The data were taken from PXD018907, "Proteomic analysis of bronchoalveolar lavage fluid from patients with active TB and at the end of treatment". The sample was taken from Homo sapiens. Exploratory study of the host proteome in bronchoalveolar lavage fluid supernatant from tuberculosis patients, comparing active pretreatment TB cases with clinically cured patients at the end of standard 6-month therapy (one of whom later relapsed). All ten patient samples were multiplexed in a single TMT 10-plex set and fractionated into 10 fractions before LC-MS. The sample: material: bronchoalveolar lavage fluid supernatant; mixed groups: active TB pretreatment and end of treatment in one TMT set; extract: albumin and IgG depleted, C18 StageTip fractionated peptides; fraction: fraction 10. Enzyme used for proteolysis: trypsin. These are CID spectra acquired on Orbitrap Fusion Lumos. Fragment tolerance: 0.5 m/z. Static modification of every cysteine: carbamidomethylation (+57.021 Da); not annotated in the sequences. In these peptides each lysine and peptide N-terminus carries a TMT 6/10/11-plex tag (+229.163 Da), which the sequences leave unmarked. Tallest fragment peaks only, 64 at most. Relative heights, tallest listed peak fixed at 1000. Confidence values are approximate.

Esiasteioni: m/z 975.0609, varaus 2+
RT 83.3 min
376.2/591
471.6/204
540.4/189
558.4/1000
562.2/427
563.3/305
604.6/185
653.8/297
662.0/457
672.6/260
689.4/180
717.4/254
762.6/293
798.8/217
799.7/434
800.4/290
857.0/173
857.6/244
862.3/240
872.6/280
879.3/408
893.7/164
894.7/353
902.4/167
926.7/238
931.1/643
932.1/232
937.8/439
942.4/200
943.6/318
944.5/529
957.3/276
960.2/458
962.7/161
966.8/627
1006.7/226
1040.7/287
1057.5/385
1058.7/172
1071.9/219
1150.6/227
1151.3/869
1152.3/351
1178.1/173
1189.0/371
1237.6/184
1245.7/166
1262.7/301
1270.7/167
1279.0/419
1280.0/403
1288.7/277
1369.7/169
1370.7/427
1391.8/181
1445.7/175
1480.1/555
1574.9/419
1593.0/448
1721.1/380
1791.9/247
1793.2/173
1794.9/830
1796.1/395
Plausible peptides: {"GALSLQGSIMTVGEK": "99%"}
PTMs: only the fixed ones; Chemical formula: C79[13C]8H151N19[15N]2O26S; Matched intensity: 27%; Precursor neutral mass: 1948.107 Da
Assignments: b4 = 558.4 | y1 = 376.2 | b6 = 799.7 | y3 = 562.2 | y10 = 1279.0 | y10 M+1 = 1280.0 | b8 = 943.6 | y5 = 762.6 | b11 = 1288.7 | b8-NH3 = 926.7 | y9 = 1150.6 | y7 = 1006.7 | b4-H2O = 540.4 | y11 = 1391.8 | b12-H2O = 1369.7 | b11-H2O = 1270.7 | y6 = 893.7